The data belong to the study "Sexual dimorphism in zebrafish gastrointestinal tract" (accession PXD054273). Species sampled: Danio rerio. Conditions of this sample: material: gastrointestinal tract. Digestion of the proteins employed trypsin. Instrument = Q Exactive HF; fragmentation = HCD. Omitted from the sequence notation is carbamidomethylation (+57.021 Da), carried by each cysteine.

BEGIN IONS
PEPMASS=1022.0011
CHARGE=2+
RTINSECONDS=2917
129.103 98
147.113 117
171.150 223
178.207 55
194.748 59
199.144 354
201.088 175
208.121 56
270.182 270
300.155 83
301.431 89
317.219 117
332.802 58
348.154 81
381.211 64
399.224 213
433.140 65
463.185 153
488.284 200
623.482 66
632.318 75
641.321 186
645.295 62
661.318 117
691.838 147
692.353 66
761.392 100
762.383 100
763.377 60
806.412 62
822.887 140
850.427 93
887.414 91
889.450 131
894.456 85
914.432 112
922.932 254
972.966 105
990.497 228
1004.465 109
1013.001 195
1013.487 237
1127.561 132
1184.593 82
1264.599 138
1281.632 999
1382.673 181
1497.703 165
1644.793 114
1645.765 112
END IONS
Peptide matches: {"VVAEFDTPGHTQSWGNGIK": 0.99}
Modifications: none; Calculated monoisotopic mass: 2041.9858 Da; Precursor mass error: +0.9 ppm; Share of listed intensity explained: 81%; Bond coverage: 14 of 18; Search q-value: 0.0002; Residues whose order the peaks leave open: S13-W14, G15-N16, G17-I18
Annotation: [(1281.632, "y12"), (199.144, "b2"), (270.182, "b3"), (922.932, "y17^2+"), (1013.487, "p-NH3^2+"), (990.497, "y9"), (171.150, "a2"), (399.224, "b4"), (488.284, "y5"), (1013.001, "p-H2O^2+"), (641.321, "y12^2+"), (1382.673, "y13"), (201.088, "int AE"), (1497.703, "y14"), (463.185, "int AEFD"), (691.838, "y13^2+"), (822.887, "y15^2+"), (1264.599, "b12-H2O"), (1127.561, "y10"), (889.450, "y8"), (661.318, "b6"), (147.113, "y1"), (317.219, "y3"), (1644.793, "y15"), (761.392, "y7"), (129.103, "y1-H2O"), (887.414, "y16^2+"), (300.155, "int VAE"), (1184.593, "y11"), (348.154, "int AEF"), (632.318, "y12-H2O^2+"), (381.211, "b4-H2O")]